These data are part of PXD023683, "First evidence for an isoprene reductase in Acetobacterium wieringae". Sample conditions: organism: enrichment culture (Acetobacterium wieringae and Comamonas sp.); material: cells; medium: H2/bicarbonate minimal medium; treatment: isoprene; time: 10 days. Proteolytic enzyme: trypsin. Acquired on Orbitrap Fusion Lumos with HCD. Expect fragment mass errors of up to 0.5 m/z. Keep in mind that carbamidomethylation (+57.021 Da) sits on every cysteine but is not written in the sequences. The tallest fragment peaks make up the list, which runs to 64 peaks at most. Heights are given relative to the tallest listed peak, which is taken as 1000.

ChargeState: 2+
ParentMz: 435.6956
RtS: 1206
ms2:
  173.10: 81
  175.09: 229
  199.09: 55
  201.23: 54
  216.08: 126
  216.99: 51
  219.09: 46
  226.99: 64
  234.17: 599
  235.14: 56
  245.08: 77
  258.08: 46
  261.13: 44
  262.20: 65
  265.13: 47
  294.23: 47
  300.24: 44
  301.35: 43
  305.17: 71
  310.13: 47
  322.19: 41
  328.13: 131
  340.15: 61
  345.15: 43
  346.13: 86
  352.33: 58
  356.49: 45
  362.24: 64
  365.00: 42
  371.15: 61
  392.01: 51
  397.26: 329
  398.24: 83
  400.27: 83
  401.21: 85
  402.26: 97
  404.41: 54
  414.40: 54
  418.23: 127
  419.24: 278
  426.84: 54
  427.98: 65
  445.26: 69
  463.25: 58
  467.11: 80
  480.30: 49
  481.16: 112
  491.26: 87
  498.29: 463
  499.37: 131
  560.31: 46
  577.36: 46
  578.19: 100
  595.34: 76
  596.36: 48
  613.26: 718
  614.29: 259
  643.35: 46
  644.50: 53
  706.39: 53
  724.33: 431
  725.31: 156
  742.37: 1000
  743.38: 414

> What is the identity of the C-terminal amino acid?
K, that is, lysine.

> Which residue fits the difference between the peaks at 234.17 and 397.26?
The separation is 163.09, consistent with tyrosine (Y) at residue mass 163.06.

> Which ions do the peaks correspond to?
234.17 [y2 +SK], 397.26 [y3 +Y], 498.29 [y4 +T], 613.26 [y5 +D], 742.37 [y6 +E], 258.08 [b3 +GAE], 724.33 [b7], 216.08 [y2-H2O], 480.30 [y4-H2O], 595.34 [y5-H2O], 706.39 [b7-H2O], 345.15 [a4], 398.24 [y3+i], 499.37 [y4+i], 614.29 [y5+i], 743.38 [y6+i]

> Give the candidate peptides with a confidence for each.
GAEDTYSK
Assignment confidence: 99%
Other candidates: none found

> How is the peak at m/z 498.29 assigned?
m/z 498.29 is identified as y4, representing the last 4 residues (TYSK), charge 1+.

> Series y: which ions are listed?
y2, y3, y4, y5 and y6.

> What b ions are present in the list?
b3 and b7.

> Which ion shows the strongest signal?
For m/z 742.37, the assignment is y6: the last 6 residues (EDTYSK), charge 1+.